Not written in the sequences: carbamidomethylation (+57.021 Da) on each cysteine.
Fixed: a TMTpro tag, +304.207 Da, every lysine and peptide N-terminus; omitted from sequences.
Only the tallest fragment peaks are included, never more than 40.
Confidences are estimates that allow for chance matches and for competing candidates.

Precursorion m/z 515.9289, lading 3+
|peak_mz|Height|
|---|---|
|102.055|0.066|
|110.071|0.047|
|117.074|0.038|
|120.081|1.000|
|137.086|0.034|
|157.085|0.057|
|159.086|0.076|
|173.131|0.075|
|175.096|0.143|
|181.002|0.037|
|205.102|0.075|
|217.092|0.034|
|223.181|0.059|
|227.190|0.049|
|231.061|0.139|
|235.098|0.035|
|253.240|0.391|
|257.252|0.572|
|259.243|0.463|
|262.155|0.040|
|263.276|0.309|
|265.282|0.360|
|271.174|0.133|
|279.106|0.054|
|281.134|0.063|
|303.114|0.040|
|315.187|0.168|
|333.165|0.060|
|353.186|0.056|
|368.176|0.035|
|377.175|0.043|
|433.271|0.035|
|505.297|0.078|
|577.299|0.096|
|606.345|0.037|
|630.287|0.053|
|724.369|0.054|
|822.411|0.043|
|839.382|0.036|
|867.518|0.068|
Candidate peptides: {"EATTDFTVDSR": 0.99}
PTMs: only the fixed ones | Calculated mass: 1544.7643 Da | Precursor error: +0.4 ppm | Share of listed intensity explained: 28% | Bonds covered: 7 of 10 | Observed mass: 1544.765 Da
Peaks accounted for:
m/z 102.055: Imm-E
m/z 120.081: Imm-F
m/z 262.155: y2
m/z 377.175: y3
m/z 505.297: b2
m/z 577.299: y5
m/z 606.345: b3
m/z 724.369: y6
m/z 822.411: b5
m/z 839.382: y7

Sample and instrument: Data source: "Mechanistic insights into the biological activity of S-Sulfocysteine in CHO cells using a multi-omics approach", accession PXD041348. The analysed material came from Cricetulus griseus. Sample details: run type: fraction series; strain: CHO-K1 GS; material: cells; extract: tryptic peptides, high pH reversed-phase fraction; fraction: fraction 1. For digestion, trypsin was used. The mass spectrometer used for acquisition was timsTOF Pro.